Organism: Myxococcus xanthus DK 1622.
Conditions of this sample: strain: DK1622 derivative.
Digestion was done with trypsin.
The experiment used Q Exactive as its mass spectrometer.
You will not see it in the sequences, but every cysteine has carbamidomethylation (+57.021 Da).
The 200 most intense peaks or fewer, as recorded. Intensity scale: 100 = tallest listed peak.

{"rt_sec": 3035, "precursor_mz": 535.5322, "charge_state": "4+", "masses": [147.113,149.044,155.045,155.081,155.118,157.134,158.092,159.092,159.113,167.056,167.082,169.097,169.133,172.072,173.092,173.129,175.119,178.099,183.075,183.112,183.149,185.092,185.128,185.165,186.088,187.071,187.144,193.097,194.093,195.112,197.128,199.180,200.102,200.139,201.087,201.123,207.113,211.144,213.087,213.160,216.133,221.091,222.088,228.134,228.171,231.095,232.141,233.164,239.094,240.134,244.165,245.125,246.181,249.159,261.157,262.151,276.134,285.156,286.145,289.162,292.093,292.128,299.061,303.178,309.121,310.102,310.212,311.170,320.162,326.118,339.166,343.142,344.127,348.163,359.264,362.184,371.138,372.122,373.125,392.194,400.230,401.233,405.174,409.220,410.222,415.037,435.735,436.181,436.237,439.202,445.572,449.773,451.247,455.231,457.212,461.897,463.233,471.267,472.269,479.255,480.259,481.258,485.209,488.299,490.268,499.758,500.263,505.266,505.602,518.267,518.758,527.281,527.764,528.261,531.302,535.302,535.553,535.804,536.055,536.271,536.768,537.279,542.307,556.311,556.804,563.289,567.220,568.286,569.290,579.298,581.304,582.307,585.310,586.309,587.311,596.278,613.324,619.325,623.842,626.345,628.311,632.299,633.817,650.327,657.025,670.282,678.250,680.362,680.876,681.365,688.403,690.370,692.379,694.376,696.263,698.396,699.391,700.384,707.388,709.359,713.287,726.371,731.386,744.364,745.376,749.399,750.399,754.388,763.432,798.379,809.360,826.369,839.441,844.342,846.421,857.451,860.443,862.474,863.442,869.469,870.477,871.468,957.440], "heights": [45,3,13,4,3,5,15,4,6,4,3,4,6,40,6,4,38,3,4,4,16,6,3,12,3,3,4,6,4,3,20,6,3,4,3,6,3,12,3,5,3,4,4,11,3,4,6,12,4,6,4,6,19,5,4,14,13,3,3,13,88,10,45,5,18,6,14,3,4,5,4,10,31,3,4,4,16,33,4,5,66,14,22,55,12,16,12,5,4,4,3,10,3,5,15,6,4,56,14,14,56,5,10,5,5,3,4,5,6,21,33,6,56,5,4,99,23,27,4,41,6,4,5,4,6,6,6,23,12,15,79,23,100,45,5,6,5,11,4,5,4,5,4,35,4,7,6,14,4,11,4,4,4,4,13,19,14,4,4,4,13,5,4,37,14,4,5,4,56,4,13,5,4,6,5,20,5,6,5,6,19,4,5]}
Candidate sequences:
1. GNIGDRIHKYQLYTAFSR [almost certain, 99%]
Modifications: none; Formula: C96H147N29O27; Calculated mass: 2138.1021 Da; Share of listed intensity explained: 20%; Bond coverage: 10 of 17; Taxon: Myxococcus xanthus
Peak annotations: {"175.119": "y1", "262.151": "y2", "409.220": "y3", "480.259": "y4", "581.304": "y5", "744.364": "y6", "857.451": "y7", "172.072": "b2", "285.156": "b3", "863.442": "b8", "158.092": "y1-NH3", "245.125": "y2-NH3", "392.194": "y3-NH3", "463.233": "y4-NH3", "563.289": "y5-H2O", "839.441": "y7-H2O", "155.045": "b2-NH3", "596.278": "b6-NH3", "709.359": "b7-NH3", "846.421": "b8-NH3", "320.162": "int. TAF", "542.307": "int. IHKY", "410.222": "y3 13C", "481.258": "y4 13C", "582.307": "y5 13C"}